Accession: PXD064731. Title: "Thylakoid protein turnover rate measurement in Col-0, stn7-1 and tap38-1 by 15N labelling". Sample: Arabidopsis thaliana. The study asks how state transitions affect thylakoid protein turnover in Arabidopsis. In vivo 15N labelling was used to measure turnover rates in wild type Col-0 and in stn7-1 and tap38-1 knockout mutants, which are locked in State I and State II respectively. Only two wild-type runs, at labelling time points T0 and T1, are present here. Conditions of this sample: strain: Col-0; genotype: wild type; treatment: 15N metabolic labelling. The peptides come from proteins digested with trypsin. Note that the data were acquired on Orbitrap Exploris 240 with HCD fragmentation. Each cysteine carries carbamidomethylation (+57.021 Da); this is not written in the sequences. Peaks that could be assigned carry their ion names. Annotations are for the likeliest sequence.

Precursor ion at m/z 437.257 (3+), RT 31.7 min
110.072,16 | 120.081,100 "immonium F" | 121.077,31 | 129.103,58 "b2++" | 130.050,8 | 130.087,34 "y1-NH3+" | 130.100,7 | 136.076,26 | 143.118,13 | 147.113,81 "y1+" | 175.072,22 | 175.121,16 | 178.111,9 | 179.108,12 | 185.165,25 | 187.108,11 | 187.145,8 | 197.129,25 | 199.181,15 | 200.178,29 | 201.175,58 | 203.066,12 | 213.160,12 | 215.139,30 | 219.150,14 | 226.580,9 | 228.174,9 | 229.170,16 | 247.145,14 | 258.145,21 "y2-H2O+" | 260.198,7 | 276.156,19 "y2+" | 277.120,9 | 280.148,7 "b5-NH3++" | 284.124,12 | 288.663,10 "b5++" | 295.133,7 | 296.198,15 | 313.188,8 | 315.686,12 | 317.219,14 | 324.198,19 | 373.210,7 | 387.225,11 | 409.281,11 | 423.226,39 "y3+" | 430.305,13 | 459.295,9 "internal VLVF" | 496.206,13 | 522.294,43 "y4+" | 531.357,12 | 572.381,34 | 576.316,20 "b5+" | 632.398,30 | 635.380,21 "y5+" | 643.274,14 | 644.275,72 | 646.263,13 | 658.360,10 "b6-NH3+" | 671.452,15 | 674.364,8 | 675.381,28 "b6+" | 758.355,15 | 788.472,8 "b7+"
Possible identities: {"KKGFDVLVFEK": "99%"}
Molecular formula: C63H100N14O16
Theoretical neutral mass: 1308.7442 Da
Explained intensity: 38%
Backbone bonds with an ion: 7 of 10
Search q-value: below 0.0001
Measured neutral mass: 1308.749 Da
Order taken from the database: G3-D5